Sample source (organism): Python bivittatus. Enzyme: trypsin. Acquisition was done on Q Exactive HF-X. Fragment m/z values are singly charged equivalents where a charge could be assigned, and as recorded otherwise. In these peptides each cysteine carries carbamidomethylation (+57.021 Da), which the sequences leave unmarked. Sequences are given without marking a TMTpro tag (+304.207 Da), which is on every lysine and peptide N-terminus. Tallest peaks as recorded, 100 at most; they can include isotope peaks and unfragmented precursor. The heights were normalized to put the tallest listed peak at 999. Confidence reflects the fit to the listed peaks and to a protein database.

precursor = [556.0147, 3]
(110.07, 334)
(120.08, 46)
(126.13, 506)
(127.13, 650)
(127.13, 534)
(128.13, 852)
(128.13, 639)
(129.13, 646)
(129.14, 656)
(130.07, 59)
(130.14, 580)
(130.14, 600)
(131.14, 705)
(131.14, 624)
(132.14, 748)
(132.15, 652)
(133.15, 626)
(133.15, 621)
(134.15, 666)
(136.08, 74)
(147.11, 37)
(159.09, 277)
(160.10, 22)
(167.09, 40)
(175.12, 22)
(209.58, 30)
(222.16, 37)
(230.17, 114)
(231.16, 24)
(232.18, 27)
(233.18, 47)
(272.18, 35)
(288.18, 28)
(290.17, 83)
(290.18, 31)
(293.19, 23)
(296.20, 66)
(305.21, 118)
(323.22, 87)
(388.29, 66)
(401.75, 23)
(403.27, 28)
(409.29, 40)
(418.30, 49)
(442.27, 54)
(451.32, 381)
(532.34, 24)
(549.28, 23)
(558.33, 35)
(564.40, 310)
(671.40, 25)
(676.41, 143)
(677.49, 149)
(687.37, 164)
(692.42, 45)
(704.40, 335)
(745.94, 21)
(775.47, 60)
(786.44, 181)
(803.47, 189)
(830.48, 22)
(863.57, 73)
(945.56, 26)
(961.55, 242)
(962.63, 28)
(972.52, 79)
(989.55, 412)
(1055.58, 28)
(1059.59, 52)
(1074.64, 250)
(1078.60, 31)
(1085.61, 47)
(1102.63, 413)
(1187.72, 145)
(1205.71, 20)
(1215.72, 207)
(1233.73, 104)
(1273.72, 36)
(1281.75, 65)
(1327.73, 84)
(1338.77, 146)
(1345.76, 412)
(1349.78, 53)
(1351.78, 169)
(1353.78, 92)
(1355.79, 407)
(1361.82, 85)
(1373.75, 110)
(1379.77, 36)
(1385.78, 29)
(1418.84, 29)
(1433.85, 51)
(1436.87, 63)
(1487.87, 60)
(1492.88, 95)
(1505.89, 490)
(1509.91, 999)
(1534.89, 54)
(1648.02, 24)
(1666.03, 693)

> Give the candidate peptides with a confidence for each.
RNEVWLLK, secure, 99%

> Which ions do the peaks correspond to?
tag reporter at 126.13; tag reporter at 127.13; tag reporter at 127.13; tag reporter at 128.13; tag reporter at 128.13; tag reporter at 129.13; tag reporter at 129.14; tag reporter at 130.14; tag reporter at 130.14; tag reporter at 131.14; tag reporter at 131.14; tag reporter at 132.14; tag reporter at 132.15; tag reporter at 133.15; tag reporter at 133.15; tag reporter at 134.15; imm W at 159.09; imm W iso1 at 160.10; b_1++ at 231.16; b_2++ at 288.18; whole tag at 305.21; y_1+ at 451.32; b_2-NH3+ at 558.33; y_2+ at 564.40; a_3+ at 676.41; y_3+ at 677.49; b_3-NH3+ at 687.37; b_3+ at 704.40; a_4+ at 775.47; b_4-NH3+ at 786.44; b_4+ at 803.47; y_4+ at 863.57; a_5+ at 961.55; y_5+ at 962.63; b_5-NH3+ at 972.52; b_5+ at 989.55; a_6+ at 1074.64; b_6-NH3+ at 1085.61; b_6+ at 1102.63; a_7+ at 1187.72; y_7+ at 1205.71; b_7+ at 1215.72; prec+ at 1666.03